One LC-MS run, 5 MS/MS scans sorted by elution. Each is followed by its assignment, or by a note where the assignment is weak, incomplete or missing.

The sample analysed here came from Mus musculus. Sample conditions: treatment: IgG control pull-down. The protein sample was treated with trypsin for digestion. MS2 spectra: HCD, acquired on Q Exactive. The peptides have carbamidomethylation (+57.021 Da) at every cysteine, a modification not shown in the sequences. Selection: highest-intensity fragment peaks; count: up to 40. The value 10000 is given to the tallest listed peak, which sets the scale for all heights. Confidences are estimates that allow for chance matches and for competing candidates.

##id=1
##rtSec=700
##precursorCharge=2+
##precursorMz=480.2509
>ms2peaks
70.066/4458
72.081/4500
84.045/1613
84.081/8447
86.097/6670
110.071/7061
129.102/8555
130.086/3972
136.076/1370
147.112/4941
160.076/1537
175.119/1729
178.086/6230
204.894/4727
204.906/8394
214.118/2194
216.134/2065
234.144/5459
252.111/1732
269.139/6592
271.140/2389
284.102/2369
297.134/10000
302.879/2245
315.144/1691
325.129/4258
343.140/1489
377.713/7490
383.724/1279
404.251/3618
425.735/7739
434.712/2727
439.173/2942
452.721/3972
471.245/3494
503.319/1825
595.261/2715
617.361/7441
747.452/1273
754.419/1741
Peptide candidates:
1) [Acetyl]-YHNVGLSK: 0.90
Ions assigned: immonium V at 72.081, immonium K-NH3 at 84.081, immonium L/I at 86.097, immonium H at 110.071, y(1)-H2O at 129.102, y(1)-NH3 at 130.086, immonium Y at 136.076, y(1) at 147.112, a(1) at 178.086, internal NV at 214.118, y(2)-H2O at 216.134, y(2) at 234.144, internal HN at 252.111, internal NVG at 271.140, a(2) at 315.144, b(2)-H2O at 325.129, b(2) at 343.140, y(7)++ at 377.713, y(4) at 404.251, b(3)-H2O at 439.173, precursor-H2O++ at 471.245, y(5) at 503.319, b(5)-H2O at 595.261, y(6) at 617.361, y(7) at 754.419

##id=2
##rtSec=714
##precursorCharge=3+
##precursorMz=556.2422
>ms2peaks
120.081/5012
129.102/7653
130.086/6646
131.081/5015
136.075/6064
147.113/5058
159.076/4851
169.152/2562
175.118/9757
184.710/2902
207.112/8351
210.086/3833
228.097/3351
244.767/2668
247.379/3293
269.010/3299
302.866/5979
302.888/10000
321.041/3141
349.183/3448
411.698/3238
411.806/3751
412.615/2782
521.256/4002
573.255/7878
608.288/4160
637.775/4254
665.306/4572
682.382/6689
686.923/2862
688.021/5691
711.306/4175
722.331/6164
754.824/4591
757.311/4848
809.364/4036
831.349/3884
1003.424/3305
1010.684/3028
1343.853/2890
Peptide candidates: not identified

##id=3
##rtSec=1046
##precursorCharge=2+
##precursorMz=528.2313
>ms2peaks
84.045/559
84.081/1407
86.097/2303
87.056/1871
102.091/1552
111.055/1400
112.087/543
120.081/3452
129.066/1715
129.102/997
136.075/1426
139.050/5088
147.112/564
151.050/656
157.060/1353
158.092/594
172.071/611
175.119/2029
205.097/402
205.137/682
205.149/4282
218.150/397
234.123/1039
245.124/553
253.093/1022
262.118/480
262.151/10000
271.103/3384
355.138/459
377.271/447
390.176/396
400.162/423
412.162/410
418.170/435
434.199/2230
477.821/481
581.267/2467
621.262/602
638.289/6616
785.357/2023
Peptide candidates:
1) [Acetyl]-GGNFGFGDSR: 0.85
2) other: 0.15
Ions assigned: immonium N at 87.056, immonium R-NH3 at 112.087, immonium F at 120.081, a(2) at 129.066, b(2)-H2O at 139.050, b(2) at 157.060, y(1)-NH3 at 158.092, internal GN at 172.071, y(1) at 175.119, internal FG at 205.097, internal NF-CO at 234.123, y(2)-NH3 at 245.124, b(3)-H2O at 253.093, internal NF at 262.118, y(2) at 262.151, b(3) at 271.103, a(4) at 390.176, b(4)-H2O at 400.162, b(4) at 418.170, y(4) at 434.199, y(5) at 581.267, y(6)-NH3 at 621.262, y(6) at 638.289, y(7) at 785.357

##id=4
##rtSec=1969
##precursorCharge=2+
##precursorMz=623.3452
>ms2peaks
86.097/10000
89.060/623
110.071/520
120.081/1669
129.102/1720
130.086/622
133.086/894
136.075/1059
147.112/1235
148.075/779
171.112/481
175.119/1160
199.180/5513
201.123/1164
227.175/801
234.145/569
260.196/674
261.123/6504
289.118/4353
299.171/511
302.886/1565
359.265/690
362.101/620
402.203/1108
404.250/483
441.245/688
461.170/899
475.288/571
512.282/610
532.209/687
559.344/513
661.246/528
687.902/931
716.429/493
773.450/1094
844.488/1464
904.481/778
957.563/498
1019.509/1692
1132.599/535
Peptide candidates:
1) LIDDMVAQ[Deamidated]VLK: 0.85
2) other: 0.15
Ions assigned: immonium L/I at 86.097, y(1)-H2O at 129.102, y(1)-NH3 at 130.086, y(1) at 147.112, internal VA at 171.112, a(2) at 199.180, b(2) at 227.175, y(2) at 260.196, y(3) at 359.265, internal DDM at 362.101, internal DDMV at 461.170, y(5) at 559.344, y(8) at 904.481, y(9) at 1019.509, y(10) at 1132.599

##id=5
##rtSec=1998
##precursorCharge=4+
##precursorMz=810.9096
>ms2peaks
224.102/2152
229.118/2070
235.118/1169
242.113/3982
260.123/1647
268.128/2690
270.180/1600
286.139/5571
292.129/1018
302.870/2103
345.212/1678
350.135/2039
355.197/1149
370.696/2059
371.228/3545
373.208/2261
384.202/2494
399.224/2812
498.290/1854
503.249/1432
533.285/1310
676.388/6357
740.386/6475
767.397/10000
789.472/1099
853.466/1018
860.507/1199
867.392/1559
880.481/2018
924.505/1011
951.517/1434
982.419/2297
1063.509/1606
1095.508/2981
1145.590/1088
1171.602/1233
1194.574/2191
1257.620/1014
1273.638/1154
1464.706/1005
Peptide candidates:
1) TTGIVLDS[Formyl]GDGVTHNVPIYEGYALPHAIM[Oxidation]R: 0.15
2) TTGIVLDSGDGVT[Formyl]HNVPIYEGYALPHAIM[Oxidation]R: 0.15
3) other: 0.70
Ions assigned under the best match: b(3)-H2O at 242.113, b(3) at 260.123, internal GIV at 270.180, internal GYA at 292.129, a(4) at 345.212, internal YEG at 350.135, b(4)-H2O at 355.197, y(6)++ at 370.696, internal TGIV at 371.228, b(4) at 373.208, internal PIYE at 503.249, y(6)-CH4SO at 676.388, y(6) at 740.386, y(7)-CH4SO at 789.472, y(7) at 853.466, y(8)-CH4SO at 860.507, y(8) at 924.505, b(23)++ at 1194.574, y(11) at 1273.638